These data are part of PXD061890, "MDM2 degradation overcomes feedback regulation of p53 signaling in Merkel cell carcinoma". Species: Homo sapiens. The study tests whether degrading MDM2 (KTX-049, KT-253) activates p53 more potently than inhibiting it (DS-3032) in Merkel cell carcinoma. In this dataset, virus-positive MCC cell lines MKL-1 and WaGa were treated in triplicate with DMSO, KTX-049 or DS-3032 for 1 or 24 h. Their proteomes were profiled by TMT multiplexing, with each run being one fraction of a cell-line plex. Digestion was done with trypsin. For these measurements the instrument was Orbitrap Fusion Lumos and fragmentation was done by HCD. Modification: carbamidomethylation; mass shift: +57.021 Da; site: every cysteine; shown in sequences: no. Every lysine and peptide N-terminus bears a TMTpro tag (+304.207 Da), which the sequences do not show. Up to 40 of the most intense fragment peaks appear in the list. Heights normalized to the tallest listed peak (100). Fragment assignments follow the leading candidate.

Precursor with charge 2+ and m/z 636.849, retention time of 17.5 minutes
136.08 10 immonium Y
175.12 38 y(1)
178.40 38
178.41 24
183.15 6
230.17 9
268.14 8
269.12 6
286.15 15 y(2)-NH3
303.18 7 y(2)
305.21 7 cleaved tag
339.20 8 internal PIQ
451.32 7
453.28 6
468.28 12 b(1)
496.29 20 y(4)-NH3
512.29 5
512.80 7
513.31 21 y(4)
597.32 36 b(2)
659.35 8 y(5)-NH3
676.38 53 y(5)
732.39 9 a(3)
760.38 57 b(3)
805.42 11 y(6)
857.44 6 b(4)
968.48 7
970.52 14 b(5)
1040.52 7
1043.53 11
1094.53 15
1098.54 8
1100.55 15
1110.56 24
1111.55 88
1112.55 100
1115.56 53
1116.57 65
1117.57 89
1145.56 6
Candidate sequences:
1. YEYPIQR (high)
Chemical formula: C53[13C]7H90N12[15N]2O16; Explained intensity: 36%; Protein: Dynein axonemal assembly factor 10 (DNAAF10, Q96MX6); Taxon: Homo sapiens; Precursor neutral mass: 1271.683 Da; Stretches of unproven order: none